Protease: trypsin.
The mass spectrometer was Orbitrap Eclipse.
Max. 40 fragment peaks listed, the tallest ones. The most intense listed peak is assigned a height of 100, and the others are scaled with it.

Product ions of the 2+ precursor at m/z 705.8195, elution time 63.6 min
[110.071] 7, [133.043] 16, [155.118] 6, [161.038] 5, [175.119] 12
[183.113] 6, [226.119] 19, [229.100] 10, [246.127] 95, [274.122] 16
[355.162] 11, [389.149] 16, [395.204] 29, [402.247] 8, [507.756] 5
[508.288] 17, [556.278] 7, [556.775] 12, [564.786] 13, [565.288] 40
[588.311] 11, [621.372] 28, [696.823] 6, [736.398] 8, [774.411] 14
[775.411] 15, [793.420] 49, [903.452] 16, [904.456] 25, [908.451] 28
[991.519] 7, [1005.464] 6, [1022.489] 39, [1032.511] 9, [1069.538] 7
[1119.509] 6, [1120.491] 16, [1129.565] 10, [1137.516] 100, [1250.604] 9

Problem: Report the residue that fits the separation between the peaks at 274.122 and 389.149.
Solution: Between the peaks lies a gap of 115.027, matching aspartate (D), for which the residue mass is 115.027.

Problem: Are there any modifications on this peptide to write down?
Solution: Yep: carbamidomethylation on C1.

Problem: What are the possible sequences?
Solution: C[+57.0215]LDNDGDLLGYR
Conf.: 0.99

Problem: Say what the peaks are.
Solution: a1 133.043, y1 175.119, a2 246.127, b2 274.122, b3 389.149, y3 395.204, y4 508.288, y5 621.372, y6 736.398, y7-H2O 775.411, y7 793.420, y8 908.451, y9-NH3 1005.464, y9 1022.489, y10-H2O 1119.509, y10-NH3 1120.491, y10 1137.516, y11 1250.604

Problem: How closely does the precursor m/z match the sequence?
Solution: Computed m/z 705.8195, giving -0.1 ppm error.

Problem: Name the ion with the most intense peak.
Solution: Assignment for m/z 1137.516: y10, i.e. the last 10 residues (DNDGDLLGYR), charge 1+.

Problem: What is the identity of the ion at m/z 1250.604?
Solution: The peak at m/z 1250.604 belongs to y11, i.e. the last 11 residues (LDNDGDLLGYR), charge 1+.